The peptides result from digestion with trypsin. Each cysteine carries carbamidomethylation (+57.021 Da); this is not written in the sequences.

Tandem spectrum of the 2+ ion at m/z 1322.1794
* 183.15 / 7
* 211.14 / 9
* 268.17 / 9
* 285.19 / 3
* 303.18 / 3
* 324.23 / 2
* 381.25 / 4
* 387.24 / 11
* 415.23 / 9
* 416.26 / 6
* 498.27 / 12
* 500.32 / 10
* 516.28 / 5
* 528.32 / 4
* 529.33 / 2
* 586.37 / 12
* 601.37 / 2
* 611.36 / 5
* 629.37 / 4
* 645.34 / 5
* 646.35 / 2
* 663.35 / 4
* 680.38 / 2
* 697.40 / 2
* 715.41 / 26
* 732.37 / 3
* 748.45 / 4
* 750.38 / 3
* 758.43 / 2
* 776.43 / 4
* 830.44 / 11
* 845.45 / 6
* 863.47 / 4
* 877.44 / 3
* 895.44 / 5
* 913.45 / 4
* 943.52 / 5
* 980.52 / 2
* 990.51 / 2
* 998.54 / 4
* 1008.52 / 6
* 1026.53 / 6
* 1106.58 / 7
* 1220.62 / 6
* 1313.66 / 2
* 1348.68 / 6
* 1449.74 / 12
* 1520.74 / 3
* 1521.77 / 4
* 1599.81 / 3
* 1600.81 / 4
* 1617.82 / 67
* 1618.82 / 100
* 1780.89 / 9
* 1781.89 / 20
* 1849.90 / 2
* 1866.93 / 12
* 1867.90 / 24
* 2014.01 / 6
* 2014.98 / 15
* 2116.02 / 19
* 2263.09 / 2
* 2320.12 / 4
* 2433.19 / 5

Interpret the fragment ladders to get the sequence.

The precursor has m/z 1322.1794 and charge 2+, which gives a neutral mass of 2642.344 Da.

The y series goes from the C-terminus, and its starting value is water plus a proton (19.018):
y2 303.18: +284.16 = a gap consistent with Q + R
y3 416.26: +113.08 = L/I
y5 586.37: +170.11 = a gap consistent with A + V, or G + L/I
y6 715.41: +129.04 = E
y7 830.44: +115.03 = D
y8 943.52: +113.08 = L/I
y9 1106.58: +163.06 = Y
y10 1220.62: +114.04 = N
y11 1348.68: +128.06 = Q
y12 1449.74: +101.06 = T
y14 1617.82: +168.08 = a gap consistent with A + P
y15 1780.89: +163.07 = Y
y17 2014.98: +234.09 = a gap consistent with A + Y, or F + S
y18 2116.02: +101.04 = T
y19 2263.09: +147.07 = F
y20 2320.12: +57.03 = G
y21 2433.19: +113.07 = L/I
Subtract the last y ion from the whole peptide (MH+): 210.16 = an unresolved gap

Stepping through the b ions from the N-terminus, beginning from a proton (1.007):
b2 211.14: +210.13 = a gap consistent with L/I + P
b3 324.23: +113.09 = L/I
b4 381.25: +57.02 = G
b5 528.32: +147.07 = F
b6 629.37: +101.05 = T
b7 776.43: +147.06 = F
b8 863.47: +87.04 = S
b9 1026.53: +163.06 = Y

Partial sequence: [210.13 Da]LGFTFSY[168.08 Da]TQNYLDE[170.11 Da]L[284.16 Da]. Read L as L or I.

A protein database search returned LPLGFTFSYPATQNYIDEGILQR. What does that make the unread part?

- LP: calculated 210.137, observed 210.13
- PA: calculated 168.090, observed 168.08
- GI: calculated 170.106, observed 170.11
- QR: calculated 284.160, observed 284.16
The whole peptide comes to 2642.338 Da, against 2642.344 measured.

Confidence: confident, 99%
Marked peaks: 1618.82 y14 13C, 1617.82 y14, 715.41 y6, 1867.90 y16, 2116.02 y18, 2014.98 y17, 586.37 y5, 1449.74 y12, 830.44 y7, 500.32 a5, 1780.89 y15, 211.14 b2, 268.17 internal PLG, 415.23 internal PLGF, 1106.58 y9, 1348.68 y11, 1008.52 b9-H2O, 845.45 b8-H2O, 416.26 y3, 1220.62 y10, 1026.53 b9, 2433.19 y21, 943.52 y8, 611.36 b6-H2O, 516.28 internal PLGFT, 381.25 b4, 528.32 b5, 2320.12 y20, 1600.81 y14-NH3, 776.43 b7, 998.54 a9, 629.37 b6, 663.35 internal PLGFTF, 863.47 b8, 303.18 y2, 1599.81 y14-H2O, 758.43 b7-H2O, 2263.09 y19, 601.37 a6, 1849.90 y16-H2O, 697.40 y6-H2O, 1313.66 p-NH3++, 324.23 b3